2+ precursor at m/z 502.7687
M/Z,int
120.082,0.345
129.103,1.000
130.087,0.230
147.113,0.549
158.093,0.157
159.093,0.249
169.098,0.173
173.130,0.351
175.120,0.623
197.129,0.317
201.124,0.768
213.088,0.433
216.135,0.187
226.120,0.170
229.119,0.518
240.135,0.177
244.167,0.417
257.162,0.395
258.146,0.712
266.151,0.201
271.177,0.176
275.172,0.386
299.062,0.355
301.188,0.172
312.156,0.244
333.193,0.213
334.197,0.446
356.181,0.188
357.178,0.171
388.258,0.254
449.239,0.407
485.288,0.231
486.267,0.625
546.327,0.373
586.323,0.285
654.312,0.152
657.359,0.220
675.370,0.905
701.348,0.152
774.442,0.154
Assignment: [+42.0106]-STVESSKPK
Reliability: almost certain, 99%
Modified residues: acetylation on the N-terminus; Chemical formula: C42H73N11O17; Calculated mass: 1003.5186 Da; Mass error: +4.2 ppm; Matched intensity: 32%; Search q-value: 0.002; Precursor neutral mass: 1003.523 Da
Annotation: 129.10 y1-H2O, 130.09 y1-NH3, 147.11 y1, 213.09 b2-H2O, 244.17 y2, 312.16 b3-H2O, 546.33 y5, 657.36 y6-H2O, 675.37 y6, 774.44 y7

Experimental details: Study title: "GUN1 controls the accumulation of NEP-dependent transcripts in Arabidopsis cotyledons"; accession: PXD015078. The sample derives from Arabidopsis thaliana. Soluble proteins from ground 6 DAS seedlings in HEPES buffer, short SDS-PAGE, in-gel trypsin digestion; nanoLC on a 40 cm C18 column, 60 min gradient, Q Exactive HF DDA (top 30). Protease for the digest: trypsin.